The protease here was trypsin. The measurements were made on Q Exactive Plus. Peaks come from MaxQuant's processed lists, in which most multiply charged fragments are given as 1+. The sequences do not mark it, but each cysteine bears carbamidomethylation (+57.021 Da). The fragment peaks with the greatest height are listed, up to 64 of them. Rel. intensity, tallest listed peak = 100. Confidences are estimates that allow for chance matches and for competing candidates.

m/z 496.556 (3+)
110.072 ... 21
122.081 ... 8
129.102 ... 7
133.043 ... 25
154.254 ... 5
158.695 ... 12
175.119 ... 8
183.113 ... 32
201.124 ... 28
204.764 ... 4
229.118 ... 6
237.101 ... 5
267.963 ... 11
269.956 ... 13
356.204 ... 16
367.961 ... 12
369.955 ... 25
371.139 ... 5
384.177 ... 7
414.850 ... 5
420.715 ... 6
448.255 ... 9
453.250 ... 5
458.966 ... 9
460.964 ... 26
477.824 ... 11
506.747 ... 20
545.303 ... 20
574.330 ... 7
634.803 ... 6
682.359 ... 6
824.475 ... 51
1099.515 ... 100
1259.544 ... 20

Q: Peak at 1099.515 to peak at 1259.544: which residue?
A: The gap equals 160.029 and corresponds to cysteine (C) with carbamidomethylation, which has a residue mass of 160.031.

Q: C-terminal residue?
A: Arginine [R].

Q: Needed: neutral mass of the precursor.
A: 1486.646 Da = 3 × (m/z − 1.00728).

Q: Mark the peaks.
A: 175.119 is y(1), 545.303 is y(5), 682.359 is y(6), 420.715 is y(8)²⁺, 506.747 is y(10)²⁺, 1099.515 is y(11), 1259.544 is y(12), 229.118 is b(2), 371.139 is b(3)-H2O, 201.124 is a(2), 110.072 is immonium H, 133.043 is immonium C(cam)

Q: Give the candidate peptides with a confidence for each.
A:
  EVCSGDTGHAEAVR (0.99)

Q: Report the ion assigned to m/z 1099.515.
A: Ion y(11) is the peak at m/z 1099.515: the last 11 residues (SGDTGHAEAVR), charge 1+.